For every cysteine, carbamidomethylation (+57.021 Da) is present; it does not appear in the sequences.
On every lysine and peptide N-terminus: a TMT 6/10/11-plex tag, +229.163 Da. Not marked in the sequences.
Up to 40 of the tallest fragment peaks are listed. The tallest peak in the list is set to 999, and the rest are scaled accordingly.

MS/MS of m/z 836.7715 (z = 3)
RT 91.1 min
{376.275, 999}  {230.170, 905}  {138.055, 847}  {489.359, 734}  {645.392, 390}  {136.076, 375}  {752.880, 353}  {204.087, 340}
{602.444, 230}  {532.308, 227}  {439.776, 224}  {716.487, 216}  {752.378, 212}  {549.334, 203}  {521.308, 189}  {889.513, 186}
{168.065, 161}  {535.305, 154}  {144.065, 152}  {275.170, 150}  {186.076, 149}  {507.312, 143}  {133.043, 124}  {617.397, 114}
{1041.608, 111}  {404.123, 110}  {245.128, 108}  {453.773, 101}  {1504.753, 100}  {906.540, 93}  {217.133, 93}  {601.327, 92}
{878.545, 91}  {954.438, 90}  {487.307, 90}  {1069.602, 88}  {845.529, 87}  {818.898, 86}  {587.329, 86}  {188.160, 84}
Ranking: {"YRIPFYMSTDCENLLK": 0.99}
Elemental formula: C108[13C]8H180N24[15N]2O31S2; Calculated mass: 2507.2958 Da; Share of listed intensity explained: 68%; Cleavages seen: 9 of 15; Residues whose order the peaks leave open: Y1-R2, I3-F5, M7-D10
Interpreted peaks: y1 376.275, y2 489.359, y3 602.444, y4 716.487, y5 845.529, b2 549.334, b2++ 275.170, b5 906.540, b5++ 453.773, b6 1069.602, b6++ 535.305, b10++ 752.378, b2-NH3 532.308, b3-NH3 645.392, b5-NH3 889.513, a5 878.545, a6 1041.608, PF-CO internal 217.133, PF internal 245.128, CEN internal 404.123, immonium C(cam) 133.043, immonium Y 136.076, intact tag 230.170, b10++ M+1 752.880

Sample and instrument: Sample: Mus musculus. Recorded for this sample: run type: fraction series; material: hippocampus; time: 12 months of age; extract: RIPA-insoluble fraction (8 M urea, 2% SDS); tmt mix: wild type and N40K transgenic; fraction: 28. Protease used: trypsin. Which instrument and fragmentation? Q Exactive HF and HCD.